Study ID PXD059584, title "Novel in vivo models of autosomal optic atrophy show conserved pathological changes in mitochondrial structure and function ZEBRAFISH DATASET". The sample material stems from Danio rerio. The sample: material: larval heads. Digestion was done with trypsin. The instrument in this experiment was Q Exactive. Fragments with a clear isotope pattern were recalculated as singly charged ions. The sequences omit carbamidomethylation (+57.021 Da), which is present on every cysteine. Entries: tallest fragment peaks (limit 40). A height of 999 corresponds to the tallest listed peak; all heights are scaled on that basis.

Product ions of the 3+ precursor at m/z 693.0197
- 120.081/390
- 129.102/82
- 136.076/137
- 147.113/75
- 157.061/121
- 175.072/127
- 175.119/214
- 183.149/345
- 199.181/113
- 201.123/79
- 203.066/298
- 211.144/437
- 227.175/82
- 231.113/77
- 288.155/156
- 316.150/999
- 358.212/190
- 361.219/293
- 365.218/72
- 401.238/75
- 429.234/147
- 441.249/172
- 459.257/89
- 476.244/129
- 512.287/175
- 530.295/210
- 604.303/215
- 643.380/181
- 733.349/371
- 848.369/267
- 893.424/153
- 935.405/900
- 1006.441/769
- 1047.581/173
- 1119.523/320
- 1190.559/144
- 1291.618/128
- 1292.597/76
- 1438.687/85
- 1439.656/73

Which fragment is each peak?
175.119 -> y1+ +R, 361.219 -> y3+ +SV, 476.244 -> y4+ +D, 604.303 -> y5+ +Q, 733.349 -> y6+ +E, 848.369 -> y7+ +D, 935.405 -> y8+ +S, 1006.441 -> y9+ +A, 1119.523 -> y10+ +L, 1190.559 -> y11+ +A, 1291.618 -> y12+ +T, 1438.687 -> y13+ +F, 203.066 -> b2+ +SD, 316.150 -> b3+ +I, 429.234 -> b4+ +I, 175.072 -> a2+, 288.155 -> a3+, 401.238 -> a4+, 183.149 -> int. IP-CO, 199.181 -> int. II-CO, 211.144 -> int. IP, 227.175 -> int. II, 358.212 -> int. PLF, 459.257 -> int. PLFT, 530.295 -> int. PLFTA, 643.380 -> int. PLFTAL, 120.081 -> immonium F

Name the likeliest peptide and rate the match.
SDIIPLFTALASDEQDSVR, probability 99%